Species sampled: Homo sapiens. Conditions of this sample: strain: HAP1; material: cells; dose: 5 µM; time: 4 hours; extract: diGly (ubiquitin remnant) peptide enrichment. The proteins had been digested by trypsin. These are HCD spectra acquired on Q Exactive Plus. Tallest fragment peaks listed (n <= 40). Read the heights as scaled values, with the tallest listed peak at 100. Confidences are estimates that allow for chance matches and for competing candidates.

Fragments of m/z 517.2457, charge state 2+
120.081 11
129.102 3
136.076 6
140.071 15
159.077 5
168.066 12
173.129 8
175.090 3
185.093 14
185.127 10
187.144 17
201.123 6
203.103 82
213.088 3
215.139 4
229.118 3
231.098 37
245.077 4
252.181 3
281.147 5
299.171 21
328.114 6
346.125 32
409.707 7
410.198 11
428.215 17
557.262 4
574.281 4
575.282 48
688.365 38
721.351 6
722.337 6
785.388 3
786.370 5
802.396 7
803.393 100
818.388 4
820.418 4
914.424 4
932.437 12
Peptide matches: {"TEDLFENR(+10.01)": "99%"}
Mods: a heavy SILAC label on R8; Formula: C37[13C]6H66N8[15N]4O17; Theoretical neutral mass: 1032.4752 Da; Precursor error: +1.6 ppm; Bond coverage: 7 of 7; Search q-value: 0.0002; Taxon: Homo sapiens; Residues the ladder does not order: none
Fragment annotation: 803.39 is y6 | 203.10 is a2 | 575.28 is y4 | 688.37 is y5 | 231.10 is b2 | 346.13 is b3 | 299.17 is y2 | 428.22 is y3 | 932.44 is y7 | 410.20 is y3-H2O | 120.08 is immonium F | 185.13 is y1 | 328.11 is b3-H2O | 201.12 is internal DL-CO | 786.37 is y6-NH3 | 914.42 is y7-H2O | 245.08 is internal ED | 785.39 is y6-H2O | 229.12 is internal DL | 213.09 is b2-H2O